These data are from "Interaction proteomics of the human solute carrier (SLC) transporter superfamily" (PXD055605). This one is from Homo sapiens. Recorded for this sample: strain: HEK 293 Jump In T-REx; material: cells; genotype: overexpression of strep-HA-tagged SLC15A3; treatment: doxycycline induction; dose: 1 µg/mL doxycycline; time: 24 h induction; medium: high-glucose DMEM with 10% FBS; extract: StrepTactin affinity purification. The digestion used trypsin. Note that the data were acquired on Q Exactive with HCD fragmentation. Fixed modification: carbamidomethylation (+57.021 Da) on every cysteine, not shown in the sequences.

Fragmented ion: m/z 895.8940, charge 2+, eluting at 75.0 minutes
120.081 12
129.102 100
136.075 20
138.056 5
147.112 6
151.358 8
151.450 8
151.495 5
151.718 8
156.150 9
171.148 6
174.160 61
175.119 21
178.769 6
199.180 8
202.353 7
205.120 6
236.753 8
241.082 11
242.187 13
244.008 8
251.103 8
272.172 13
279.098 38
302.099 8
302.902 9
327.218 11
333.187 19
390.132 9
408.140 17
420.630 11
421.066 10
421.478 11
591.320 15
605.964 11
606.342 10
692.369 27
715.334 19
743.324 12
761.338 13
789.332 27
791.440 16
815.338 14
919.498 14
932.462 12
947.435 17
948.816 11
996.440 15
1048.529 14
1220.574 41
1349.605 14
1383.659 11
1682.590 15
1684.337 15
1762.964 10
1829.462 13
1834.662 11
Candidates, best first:
1. YDEYGDEQVTFTAPR (very high, 99%)
Modifications: none | Molecular formula: C79H111N19O29 | Protein's organism: Homo sapiens | Residues the ladder does not order: Y1-D2, G5-D6, F11-A13
Fragment annotation: 120.081 (F immonium) | 136.075 (Y immonium) | 175.119 (y1) | 251.103 (a2) | 272.172 (y2) | 279.098 (b2) | 302.099 (internal GDE) | 390.132 (b3-H2O) | 408.140 (b3) | 591.320 (y5) | 692.369 (y6) | 791.440 (y7) | 919.498 (y8) | 1048.529 (y9) | 1220.574 (y11) | 1383.659 (y12)